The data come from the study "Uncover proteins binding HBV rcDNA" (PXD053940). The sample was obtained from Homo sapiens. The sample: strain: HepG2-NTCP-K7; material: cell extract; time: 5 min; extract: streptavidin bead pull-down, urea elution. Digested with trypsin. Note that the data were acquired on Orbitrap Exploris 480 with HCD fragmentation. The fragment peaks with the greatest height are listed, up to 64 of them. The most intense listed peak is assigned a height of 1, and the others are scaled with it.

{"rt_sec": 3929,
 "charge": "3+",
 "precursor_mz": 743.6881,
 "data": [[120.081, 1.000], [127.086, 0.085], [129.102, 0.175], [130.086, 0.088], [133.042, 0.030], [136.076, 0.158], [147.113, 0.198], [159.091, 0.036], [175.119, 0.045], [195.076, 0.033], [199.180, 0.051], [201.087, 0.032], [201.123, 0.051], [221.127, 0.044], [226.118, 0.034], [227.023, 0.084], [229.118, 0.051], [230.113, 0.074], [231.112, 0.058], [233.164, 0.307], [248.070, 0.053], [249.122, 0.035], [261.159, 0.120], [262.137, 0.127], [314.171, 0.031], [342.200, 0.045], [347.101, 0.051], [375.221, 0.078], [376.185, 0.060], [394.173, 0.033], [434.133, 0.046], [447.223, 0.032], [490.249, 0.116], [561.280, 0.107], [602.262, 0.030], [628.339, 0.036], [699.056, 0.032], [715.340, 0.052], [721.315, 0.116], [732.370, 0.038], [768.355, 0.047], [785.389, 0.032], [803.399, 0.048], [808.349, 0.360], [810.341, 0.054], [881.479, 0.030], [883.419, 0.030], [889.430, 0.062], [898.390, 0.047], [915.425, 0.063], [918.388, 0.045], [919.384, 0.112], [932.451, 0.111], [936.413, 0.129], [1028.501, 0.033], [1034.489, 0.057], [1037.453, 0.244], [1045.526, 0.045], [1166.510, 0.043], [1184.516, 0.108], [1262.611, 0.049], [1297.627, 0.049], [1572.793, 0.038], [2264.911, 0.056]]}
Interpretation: LFDANK[Carbamyl]AELFTQSC[Carbamidomethyl]ADLDK (confidence 90%)
Modified residues: carbamylation on K6 and carbamidomethylation on C14
Precursor mass error: +0.2 ppm
From protein: Spectrin beta chain, non-erythrocytic 1 (SPTBN1, Q01082)
Residues: 1376-1394
Peak annotations: 147.113 (y1) | 262.137 (y2) | 375.221 (y3) | 490.249 (y4) | 561.280 (y5) | 721.315 (y6) | 808.349 (y7) | 936.413 (y8) | 1037.453 (y9) | 1184.516 (y10) | 1297.627 (y11) | 261.159 (b2) | 376.185 (b3) | 447.223 (b4) | 732.370 (b6) | 803.399 (b7) | 932.451 (b8) | 1045.526 (b9) | 129.102 (y1-18) | 130.086 (y1-17) | 918.388 (y8-18) | 919.384 (y8-17) | 1166.510 (y10-18) | 883.419 (y15-17(2+)) | 715.340 (b6-17) | 785.389 (b7-18) | 915.425 (b8-17) | 1028.501 (b9-17) | 233.164 (a2) | 201.087 (int. AE) | 201.123 (int. DL-28) | 221.127 (int. FT-28) | 229.118 (int. DL) | 230.113 (int. TQ) | 231.112 (int. FT-18) | 248.070 (int. SC[Carbamidomethyl]) | 249.122 (int. FT) | 314.171 (int. AEL) | 347.101 (int. C[Carbamidomethyl]AD) | 434.133 (int. SC[Carbamidomethyl]AD) | 120.081 (immonium F) | 133.042 (immonium C(cam))